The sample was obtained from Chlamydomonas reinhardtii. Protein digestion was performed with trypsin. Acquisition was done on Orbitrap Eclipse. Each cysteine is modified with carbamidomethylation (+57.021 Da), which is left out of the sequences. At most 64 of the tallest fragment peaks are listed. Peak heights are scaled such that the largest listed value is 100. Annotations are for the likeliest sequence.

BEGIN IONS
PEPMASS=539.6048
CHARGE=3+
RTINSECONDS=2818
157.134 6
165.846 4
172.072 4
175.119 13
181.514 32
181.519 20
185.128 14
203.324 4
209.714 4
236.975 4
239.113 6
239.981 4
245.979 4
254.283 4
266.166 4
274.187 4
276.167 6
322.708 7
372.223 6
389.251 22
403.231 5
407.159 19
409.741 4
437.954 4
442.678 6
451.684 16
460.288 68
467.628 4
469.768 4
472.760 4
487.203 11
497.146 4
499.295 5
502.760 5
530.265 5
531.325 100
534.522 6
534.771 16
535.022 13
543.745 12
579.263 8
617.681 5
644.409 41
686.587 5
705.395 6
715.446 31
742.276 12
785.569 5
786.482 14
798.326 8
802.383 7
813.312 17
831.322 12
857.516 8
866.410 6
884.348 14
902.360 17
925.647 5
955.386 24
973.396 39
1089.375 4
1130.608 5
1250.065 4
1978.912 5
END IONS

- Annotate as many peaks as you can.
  {"y1 +R": 175.119, "y2 +T": 276.167, "y3 +L": 389.251, "y4 +A": 460.288, "y5 +A": 531.325, "y5(2+)": 266.166, "y6 +L": 644.409, "y6(2+)": 322.708, "y7 +A": 715.446, "y8 +A": 786.482, "y9 +A": 857.516, "b3 +GGG": 172.072, "b12": 831.322, "b13 +A": 902.360, "b14 +A": 973.396, "y3-17": 372.223, "y11-18(2+)": 499.295, "b11-18": 742.276, "b12-18": 813.312, "b13-18": 884.348, "b14-18": 955.386, "int AL-28": 157.134, "int AL": 185.128}

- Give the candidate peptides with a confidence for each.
  GGGGGGDGSGTAAALAALTR
Assignment confidence: 0.99

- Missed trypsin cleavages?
  Zero.

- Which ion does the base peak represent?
  Assignment for m/z 531.325: y5, i.e. the last 5 residues (AALTR), charge 1+.

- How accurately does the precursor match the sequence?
  Error in ppm: +0.7 (calculated m/z 539.6044).

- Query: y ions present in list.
  y1, y2, y3, y4, y5, y6, y7, y8 and y9.